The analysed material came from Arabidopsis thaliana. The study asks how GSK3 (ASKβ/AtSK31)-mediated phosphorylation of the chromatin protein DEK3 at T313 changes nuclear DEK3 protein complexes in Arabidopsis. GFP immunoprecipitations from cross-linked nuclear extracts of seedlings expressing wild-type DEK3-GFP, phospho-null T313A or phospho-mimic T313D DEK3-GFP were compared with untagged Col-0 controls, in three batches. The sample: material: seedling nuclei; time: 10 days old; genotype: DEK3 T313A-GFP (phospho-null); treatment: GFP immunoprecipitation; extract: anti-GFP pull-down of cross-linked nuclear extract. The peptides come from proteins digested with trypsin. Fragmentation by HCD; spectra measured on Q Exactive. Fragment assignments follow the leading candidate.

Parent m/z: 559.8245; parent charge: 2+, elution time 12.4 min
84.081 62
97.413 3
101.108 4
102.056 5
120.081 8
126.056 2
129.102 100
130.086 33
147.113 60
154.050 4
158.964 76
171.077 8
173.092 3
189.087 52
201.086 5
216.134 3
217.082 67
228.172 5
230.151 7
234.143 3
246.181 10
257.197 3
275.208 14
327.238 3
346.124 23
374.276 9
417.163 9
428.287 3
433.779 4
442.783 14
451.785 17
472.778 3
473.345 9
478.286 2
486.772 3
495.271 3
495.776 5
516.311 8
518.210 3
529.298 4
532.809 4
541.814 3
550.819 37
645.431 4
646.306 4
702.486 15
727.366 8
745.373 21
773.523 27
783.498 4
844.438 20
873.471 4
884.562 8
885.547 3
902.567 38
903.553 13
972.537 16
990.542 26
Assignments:
- 147.113: y_1 +K
- 275.208: y_2 +K
- 374.276: y_3 +V
- 473.345: y_4 +V
- 702.486: y_6 +TK
- 773.523: y_7 +A
- 902.567: y_8 +E
- 451.785: y_8^2
- 516.311: y_9^2 +E
- 217.082: b_2 +SE
- 346.124: b_3 +E
- 417.163: b_4 +A
- 518.210: b_5 +T
- 646.306: b_6 +K
- 745.373: b_7 +V
- 844.438: b_8 +V
- 972.537: b_9 +K
- 486.772: b_9^2
- 129.102: y_1-H2O
- 130.086: y_1-NH3
- 257.197: y_2-H2O
- 884.562: y_8-H2O
- 885.547: y_8-NH3
- 442.783: y_8-H2O^2
- 727.366: b_7-H2O
- 189.087: a_2
- 550.819: parent-H2O^2
- 173.092: internal AT
- 201.086: internal EA
- 228.172: internal KV
- 230.151: internal TK
- 327.238: internal KVV
- 428.287: internal TKVV
- 84.081: imm. K-NH3
- 101.108: imm. K
- 102.056: imm. E
Peptide: SEEATKVVKK (secure)
Mods: none; Formula: C48H87N13O17; Precursor mass error: +0.1 ppm; Explained intensity: 79%; Measured neutral mass: 1117.634 Da